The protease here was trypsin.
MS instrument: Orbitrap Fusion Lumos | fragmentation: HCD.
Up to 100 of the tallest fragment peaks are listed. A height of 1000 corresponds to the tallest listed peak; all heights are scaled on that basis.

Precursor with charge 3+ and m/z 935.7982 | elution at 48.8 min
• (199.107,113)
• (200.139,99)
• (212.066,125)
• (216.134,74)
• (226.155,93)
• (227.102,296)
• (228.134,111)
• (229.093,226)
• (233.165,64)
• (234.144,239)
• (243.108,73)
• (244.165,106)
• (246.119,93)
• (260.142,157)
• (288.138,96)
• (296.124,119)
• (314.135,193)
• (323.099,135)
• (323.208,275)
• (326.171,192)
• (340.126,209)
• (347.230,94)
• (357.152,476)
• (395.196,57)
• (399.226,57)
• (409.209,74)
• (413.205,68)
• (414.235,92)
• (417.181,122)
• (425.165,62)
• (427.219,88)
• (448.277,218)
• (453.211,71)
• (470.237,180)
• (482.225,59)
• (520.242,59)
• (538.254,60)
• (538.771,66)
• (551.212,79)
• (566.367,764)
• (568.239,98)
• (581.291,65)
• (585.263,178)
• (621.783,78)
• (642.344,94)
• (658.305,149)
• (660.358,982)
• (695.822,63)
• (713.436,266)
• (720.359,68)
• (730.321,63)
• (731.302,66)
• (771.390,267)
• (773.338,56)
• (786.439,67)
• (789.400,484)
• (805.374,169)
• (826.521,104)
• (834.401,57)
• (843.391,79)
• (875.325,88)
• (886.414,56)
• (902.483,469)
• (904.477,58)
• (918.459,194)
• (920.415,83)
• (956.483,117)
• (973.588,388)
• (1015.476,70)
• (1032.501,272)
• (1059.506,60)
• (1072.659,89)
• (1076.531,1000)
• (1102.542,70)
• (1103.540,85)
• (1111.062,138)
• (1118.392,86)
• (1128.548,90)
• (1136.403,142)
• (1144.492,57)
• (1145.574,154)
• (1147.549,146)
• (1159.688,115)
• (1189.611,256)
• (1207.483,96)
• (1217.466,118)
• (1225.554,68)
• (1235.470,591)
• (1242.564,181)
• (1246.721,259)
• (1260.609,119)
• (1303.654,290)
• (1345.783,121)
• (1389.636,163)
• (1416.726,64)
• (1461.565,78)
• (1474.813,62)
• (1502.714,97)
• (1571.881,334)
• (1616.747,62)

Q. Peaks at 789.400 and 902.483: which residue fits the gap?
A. The spacing of 113.083 matches leucine or isoleucine (L/I), whose residue mass is 113.084.

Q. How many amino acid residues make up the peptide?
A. Length: 24 residues.

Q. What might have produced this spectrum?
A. NNQLDPTSKEDFLNIC(+71.04)IEPDTISK, strong, 90%

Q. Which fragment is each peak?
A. y9 1076.531; y6 660.358; y7 789.400; b3 357.152; y8 902.483; internal EP 227.102; y11 1303.654; y7-H2O 771.390; y10 1189.611; y2 234.144; b2 229.093; y4 448.277; b3-NH3 340.126; internal DPT 314.135; internal LDP 326.171; b11 1242.564; b4 470.237; b5 585.263; b12 1389.636; internal IC(+71.04)-CO 260.142; internal PTSKED 658.305; y19 2+ 1111.062; b2-NH3 212.066; internal C(+71.04)IE 417.181; internal DPT-H2O 296.124; internal PT 199.107; internal LN 228.134; internal LN-CO 200.139; b5-NH3 568.239; b13 1502.714; internal IC(+71.04) 288.138; y6-H2O 642.344; y3 347.230; internal PTSK 414.235; internal LDPT 427.219; b11 2+ 621.783; y2-H2O 216.134; internal NQ 243.108; b4-NH3 453.211; y19-NH3 2+ 1102.542; y9 2+ 538.771; y12 1416.726; b14 1616.747; y9-NH3 1059.506; internal KEDF 520.242

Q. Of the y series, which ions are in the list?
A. y2, y3, y4, y6, y7, y8, y9, y10, y11, y12 and y19.